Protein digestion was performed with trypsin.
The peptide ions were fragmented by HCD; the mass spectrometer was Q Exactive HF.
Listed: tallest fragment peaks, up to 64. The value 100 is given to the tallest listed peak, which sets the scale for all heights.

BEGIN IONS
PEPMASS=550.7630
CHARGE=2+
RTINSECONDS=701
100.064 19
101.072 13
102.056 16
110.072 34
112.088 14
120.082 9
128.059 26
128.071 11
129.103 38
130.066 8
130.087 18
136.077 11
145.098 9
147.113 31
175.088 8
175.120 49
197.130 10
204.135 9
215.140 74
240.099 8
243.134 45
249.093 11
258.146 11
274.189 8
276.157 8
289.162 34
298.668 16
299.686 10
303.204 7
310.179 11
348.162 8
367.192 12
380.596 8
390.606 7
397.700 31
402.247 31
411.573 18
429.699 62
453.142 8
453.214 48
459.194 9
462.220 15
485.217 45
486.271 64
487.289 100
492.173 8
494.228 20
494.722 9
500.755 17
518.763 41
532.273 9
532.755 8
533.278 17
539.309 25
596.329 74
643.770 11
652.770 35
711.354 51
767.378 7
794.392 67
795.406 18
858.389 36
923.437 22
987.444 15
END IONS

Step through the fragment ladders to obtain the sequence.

The precursor ion (m/z 550.7630, charge 2+) has a neutral mass of 1099.511 Da.

With water plus a proton (19.018) as the starting point, the y ladder from the C-terminus reads:
y1 175.120: +156.102 = R
y2 289.162: +114.042 = N
y3 402.247: +113.085 = L/I
y4 539.309: +137.062 = H
y5 596.329: +57.020 = G
y6 711.354: +115.025 = D
y7 858.389: +147.035 = M(+15.99)
y8 987.444: +129.055 = E
Beyond the last y ion, up to the whole peptide (MH+): 113.07 = L/I

LEM(ox)DGHLNR matches; calculated mass 1099.508 Da. Note that the steps do not separate L from I.

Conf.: firm
Labelled peaks:
immonium E: 102.056
immonium H: 110.072
immonium R-NH3: 112.088
y1: 175.120
a2: 215.140
b2: 243.134
y2: 289.162
y5²⁺: 298.668
y7-CH4SO²⁺: 397.700
y3: 402.247
y7²⁺: 429.699
y8-CH4SO²⁺: 462.220
y8-H2O²⁺: 485.217
y8²⁺: 494.228
p-CH4SO²⁺: 518.763
y4: 539.309
y5: 596.329
y6: 711.354
y7-CH4SO: 794.392
y7: 858.389
y8-CH4SO: 923.437
y8: 987.444